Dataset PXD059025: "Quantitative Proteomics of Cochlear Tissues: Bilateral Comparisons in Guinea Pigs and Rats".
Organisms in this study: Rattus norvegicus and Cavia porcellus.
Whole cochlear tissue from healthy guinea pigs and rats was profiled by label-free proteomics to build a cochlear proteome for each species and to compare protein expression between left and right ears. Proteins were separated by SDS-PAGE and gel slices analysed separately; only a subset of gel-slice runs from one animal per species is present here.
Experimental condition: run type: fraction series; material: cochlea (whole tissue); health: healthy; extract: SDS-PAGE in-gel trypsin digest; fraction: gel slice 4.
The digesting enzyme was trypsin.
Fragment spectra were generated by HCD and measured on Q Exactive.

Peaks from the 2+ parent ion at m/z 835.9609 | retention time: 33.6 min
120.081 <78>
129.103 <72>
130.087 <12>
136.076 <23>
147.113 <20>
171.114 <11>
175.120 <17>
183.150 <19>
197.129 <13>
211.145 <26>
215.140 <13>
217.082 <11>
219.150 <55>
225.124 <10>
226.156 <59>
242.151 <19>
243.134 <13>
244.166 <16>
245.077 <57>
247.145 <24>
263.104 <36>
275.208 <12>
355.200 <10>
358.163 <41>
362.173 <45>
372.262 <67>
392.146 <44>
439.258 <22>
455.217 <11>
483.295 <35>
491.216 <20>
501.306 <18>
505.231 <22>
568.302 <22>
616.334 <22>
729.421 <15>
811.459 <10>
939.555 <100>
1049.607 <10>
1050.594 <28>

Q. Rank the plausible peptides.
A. VFDELQPLIDEPKK
ID confidence: very high
Runners-up: none

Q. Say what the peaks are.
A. y8 = 939.555, imm. F = 120.081, y1-H2O = 129.103, y3 = 372.262, int. PK = 226.156, int. DE = 245.077, a2 = 219.150, b3 = 362.173, int. FDE = 392.146, int. DEL = 358.163, int. FD = 263.104, y4-H2O = 483.295, y9-NH3 = 1050.594, int. PL = 211.145, b2 = 247.145, int. PLID = 439.258, y5 = 616.334, int. PLIDE = 568.302, int. FDEL = 505.231, y1 = 147.113, b4 = 491.216, int. PL-CO = 183.150, int. LQ = 242.151, y4 = 501.306, y6 = 729.421, int. EL-CO = 215.140, int. EL = 243.134, y2 = 275.208, y1-NH3 = 130.087, int. DE-CO = 217.082, int. IDEP = 455.217, int. EL-H2O = 225.124, int. EPK = 355.200, y9-H2O = 1049.607

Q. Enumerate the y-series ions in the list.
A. y1, y2, y3, y4, y5, y6 and y8.

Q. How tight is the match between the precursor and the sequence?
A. Calculation gives m/z 835.9536, hence an error of +8.7 ppm.

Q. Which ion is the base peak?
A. At m/z 939.555: y8, corresponding to the last 8 residues (PLIDEPKK), charge 1+.